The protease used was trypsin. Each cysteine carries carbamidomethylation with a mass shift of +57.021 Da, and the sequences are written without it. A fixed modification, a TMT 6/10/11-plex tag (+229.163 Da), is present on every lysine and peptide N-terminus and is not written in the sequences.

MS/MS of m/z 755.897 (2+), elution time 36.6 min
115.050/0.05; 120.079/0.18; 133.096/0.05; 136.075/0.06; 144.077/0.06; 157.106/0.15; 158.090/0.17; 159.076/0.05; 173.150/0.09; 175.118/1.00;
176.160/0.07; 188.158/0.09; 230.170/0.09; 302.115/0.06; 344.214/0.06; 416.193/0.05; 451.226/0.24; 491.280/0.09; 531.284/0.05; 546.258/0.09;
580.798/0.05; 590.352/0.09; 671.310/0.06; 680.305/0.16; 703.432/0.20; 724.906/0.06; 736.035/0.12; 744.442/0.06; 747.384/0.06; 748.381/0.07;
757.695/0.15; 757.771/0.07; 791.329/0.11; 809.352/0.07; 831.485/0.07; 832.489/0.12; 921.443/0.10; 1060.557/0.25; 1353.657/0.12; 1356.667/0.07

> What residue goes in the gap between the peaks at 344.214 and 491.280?
The separation is 147.066, consistent with phenylalanine (F) at residue mass 147.068.

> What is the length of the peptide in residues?
A total of 11 residues.

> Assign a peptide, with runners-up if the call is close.
NFVLQGGDFER [very strong, 99%]

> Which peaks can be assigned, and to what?
115.050 = internal-GG | 120.079 = Imm-F | 157.106 = y1-H2O | 158.090 = y1-NH3 | 175.118 = y1 | 230.170 = whole tag | 344.214 = b1 | 451.226 = y3 | 491.280 = b2 | 590.352 = b3 | 680.305 = y6 | 703.432 = b4 | 747.384 = p-NH3^2+ | 791.329 = y7-NH3 | 831.485 = b5 | 921.443 = y8 | 1060.557 = b8

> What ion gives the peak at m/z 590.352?
The peak at m/z 590.352 is b3: the first 3 residues (NFV), charge 1+.

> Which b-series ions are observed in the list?
b1, b2, b3, b4, b5 and b8.